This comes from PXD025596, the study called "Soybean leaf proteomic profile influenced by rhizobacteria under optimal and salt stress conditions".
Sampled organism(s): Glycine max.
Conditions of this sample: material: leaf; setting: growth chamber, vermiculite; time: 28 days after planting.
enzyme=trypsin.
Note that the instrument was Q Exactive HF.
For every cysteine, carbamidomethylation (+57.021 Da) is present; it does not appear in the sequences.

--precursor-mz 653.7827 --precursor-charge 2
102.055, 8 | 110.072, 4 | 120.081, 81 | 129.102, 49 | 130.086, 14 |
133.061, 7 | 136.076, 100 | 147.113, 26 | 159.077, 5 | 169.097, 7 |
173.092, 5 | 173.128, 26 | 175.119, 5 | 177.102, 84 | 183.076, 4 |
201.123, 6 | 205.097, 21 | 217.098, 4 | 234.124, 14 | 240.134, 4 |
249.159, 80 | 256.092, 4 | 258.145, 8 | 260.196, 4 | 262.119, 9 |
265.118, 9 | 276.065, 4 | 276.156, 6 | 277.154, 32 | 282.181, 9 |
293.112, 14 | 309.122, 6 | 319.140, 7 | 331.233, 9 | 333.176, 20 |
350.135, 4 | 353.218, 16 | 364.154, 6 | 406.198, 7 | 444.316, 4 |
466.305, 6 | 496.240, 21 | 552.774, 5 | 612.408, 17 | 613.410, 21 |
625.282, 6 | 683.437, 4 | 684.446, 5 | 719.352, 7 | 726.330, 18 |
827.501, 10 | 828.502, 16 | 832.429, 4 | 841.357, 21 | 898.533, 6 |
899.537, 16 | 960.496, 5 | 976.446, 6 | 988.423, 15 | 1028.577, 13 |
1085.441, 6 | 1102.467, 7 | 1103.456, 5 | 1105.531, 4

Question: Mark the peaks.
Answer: 147.113 y1 +K | 276.156 y2 +E | 333.176 y3 +G | 496.240 y4 +Y | 625.282 y5 +E | 726.330 y6 +T | 841.357 y7 +D | 988.423 y8 +F | 1102.467 y9 +N | 205.097 b2 +GF | 319.140 b3 +N | 129.102 y1-H2O | 130.086 y1-NH3 | 258.145 y2-H2O | 1085.441 y9-NH3 | 177.102 a2 | 234.124 int. FN-CO | 262.119 int. FN | 265.118 int. EY-CO | 293.112 int. EY | 350.135 int. EYG | 102.055 immonium E | 120.081 immonium F | 136.076 immonium Y

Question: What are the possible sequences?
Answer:
1) GFNFDTEYGEK | 99%
Probable co-eluting peptide: LYEAGSAPALAIK, 2+, precursor 652.37. Ions: 260.196 y2 | 277.154 b2 | 331.233 y3 | 406.198 b3 | 444.316 y4 | 612.408 y6 | 827.501 y9 | 898.533 y10